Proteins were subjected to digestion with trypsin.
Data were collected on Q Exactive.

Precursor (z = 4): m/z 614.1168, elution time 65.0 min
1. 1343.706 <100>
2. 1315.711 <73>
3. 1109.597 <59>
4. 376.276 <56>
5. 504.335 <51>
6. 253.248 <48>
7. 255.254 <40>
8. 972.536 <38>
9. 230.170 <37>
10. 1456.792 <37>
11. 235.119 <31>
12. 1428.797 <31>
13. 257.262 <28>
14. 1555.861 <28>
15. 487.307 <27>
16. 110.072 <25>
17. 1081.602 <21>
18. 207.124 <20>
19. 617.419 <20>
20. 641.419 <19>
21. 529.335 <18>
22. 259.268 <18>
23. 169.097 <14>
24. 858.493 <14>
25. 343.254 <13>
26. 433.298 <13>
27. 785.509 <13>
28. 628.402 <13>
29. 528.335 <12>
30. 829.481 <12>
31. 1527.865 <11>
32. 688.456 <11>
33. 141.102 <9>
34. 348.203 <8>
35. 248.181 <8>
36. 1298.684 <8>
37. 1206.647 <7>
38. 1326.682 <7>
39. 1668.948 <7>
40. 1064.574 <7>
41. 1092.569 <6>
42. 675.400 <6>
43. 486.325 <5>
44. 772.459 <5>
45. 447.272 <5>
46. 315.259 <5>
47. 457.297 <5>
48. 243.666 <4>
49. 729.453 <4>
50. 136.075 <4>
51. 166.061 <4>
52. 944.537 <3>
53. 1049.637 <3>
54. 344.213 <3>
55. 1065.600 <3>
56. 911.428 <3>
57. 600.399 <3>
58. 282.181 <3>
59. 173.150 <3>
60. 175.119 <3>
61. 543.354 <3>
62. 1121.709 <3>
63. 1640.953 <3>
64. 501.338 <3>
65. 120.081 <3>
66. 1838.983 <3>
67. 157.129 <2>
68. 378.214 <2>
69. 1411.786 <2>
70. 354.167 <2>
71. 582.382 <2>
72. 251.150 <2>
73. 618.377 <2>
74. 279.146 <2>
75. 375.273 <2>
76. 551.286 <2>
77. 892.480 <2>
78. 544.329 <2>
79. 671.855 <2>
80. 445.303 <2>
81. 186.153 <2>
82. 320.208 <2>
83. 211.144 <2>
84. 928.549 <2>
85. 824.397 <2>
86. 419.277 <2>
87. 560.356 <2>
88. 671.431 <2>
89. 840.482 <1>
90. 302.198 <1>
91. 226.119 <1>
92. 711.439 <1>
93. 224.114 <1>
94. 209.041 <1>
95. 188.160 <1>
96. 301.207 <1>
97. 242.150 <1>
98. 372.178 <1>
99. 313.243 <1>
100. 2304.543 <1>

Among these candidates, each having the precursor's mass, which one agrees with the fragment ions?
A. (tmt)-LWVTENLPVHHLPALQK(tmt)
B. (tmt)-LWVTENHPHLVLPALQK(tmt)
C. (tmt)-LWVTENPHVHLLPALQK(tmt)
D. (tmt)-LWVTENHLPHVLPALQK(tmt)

Select B ((tmt)-LWVTENHPHLVLPALQK(tmt)).

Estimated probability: 0.99
Identified fragments: {"Imm-H": 110.072, "int. PA-CO": 141.102, "int. PA": 169.097, "int. HP-CO": 207.124, "int. LP": 211.144, "intact tag": 230.170, "int. HP": 235.119, "int. LQ": 242.150, "int. HL": 251.150, "int. LPA": 282.181, "a1": 315.259, "b1": 343.254, "int. PHL": 348.203, "int. HPH": 372.178, "y1": 376.276, "int. PHLV": 447.272, "y2-H2O": 486.325, "y2-NH3": 487.307, "a2": 501.338, "y2": 504.335, "b2": 529.335, "int. PHLVL": 560.356, "y3": 617.419, "b3": 628.402, "y4-NH3": 671.431, "y4": 688.456, "b4-H2O": 711.439, "b4": 729.453, "y5": 785.509, "b5-H2O": 840.482, "b5": 858.493, "a6": 944.537, "b6": 972.536, "a7": 1081.602, "b7-NH3": 1092.569, "b7": 1109.597, "b8": 1206.647, "a9": 1315.711, "b9-NH3": 1326.682, "b9": 1343.706, "a10": 1428.797, "b10": 1456.792, "a11": 1527.865, "b11": 1555.861, "a12": 1640.953, "b12": 1668.948}